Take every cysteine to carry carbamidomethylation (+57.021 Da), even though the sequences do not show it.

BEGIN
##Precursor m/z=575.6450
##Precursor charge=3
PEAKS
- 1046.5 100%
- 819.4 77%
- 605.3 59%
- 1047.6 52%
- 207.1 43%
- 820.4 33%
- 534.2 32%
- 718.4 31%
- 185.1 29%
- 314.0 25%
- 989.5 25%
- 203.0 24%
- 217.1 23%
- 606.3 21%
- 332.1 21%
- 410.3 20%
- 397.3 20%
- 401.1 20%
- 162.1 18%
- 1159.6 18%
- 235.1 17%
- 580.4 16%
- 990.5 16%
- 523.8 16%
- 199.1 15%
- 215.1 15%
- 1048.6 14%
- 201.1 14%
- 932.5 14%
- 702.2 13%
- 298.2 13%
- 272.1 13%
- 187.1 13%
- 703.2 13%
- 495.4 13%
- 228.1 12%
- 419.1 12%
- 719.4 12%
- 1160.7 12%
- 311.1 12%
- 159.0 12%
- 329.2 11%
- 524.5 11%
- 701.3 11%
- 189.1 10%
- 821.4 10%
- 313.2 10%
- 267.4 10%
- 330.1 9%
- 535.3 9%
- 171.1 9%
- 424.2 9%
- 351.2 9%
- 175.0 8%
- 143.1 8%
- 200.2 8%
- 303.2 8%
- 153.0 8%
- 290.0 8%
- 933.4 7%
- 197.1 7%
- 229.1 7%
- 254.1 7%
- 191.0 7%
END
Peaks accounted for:
185.1	y1 +R[Label:13C(6)15N(4)]
298.2	y2 +I
199.1	y3++ +V
534.2	y4 +H
605.3	y5 +A
303.2	y5++
718.4	y6 +I
819.4	y7 +T
410.3	y7++
932.5	y8 +I
989.5	y9 +G
1046.5	y10 +G
523.8	y10++
1159.6	y11 +I
580.4	y11++
235.1	b2 +FS
217.1	b2-H2O
332.1	b3-H2O
419.1	b4-H2O
207.1	a2
397.3	y3 or b8++
495.4	y9++ or b10-H2O++
535.3	y4 iso1
606.3	y5 iso1
719.4	y6 iso1
820.4	y7 iso1
933.4	y8 iso1
990.5	y9 iso1
1047.6	y10 iso1
1160.7	y11 iso1
Assignment: FSDSEIGGITIAHVIR[Label:13C(6)15N(4)]
How sure: secure
Lower-ranked matches: none close
PTMs: a heavy SILAC label on R16
Chemical formula: C70[13C]6H123N17[15N]4O24
Theoretical neutral mass: 1723.9133 Da
Intensity explained: 66%
Protein: Signal transducer and activator of transcription 6 (STAT6, P42226)
Protein positions: 563-578
Species: Homo sapiens
Observed mass: 1723.913 Da

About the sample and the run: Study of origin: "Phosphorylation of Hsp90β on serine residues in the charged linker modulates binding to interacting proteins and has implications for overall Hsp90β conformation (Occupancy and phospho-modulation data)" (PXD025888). The sample analysed here came from Homo sapiens. Acquired on Orbitrap Fusion. Fragment m/z values are accurate only to about 0.5.